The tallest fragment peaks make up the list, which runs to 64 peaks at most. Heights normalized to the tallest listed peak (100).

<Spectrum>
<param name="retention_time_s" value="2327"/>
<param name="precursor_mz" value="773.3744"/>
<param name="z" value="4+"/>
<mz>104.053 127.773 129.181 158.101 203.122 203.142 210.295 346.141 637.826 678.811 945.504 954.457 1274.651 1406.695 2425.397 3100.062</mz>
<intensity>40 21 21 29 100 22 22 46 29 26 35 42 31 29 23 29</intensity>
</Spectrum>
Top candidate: MVDLVEEHTGVNFDVMTDLAEAQEAAKK (60%)
Measured neutral mass: 3089.468 Da
Ion assignments: 104.053 [immonium M] | 203.122 [a2+] | 346.141 [b3+] | 637.826 [y12++] | 945.504 [y9+] | 1274.651 [y12+]

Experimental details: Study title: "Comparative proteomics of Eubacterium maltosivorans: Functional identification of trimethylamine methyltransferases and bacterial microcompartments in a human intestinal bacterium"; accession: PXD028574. Derived from Eubacterium maltosivorans. Sample conditions: material: cells; medium: basal medium with 2.5 g/L peptone and 2.5 g/L yeast extract; time: late exponential phase. The digest was prepared with trypsin. The measurements used Orbitrap Exploris 480 as the mass spectrometer and HCD for fragmentation.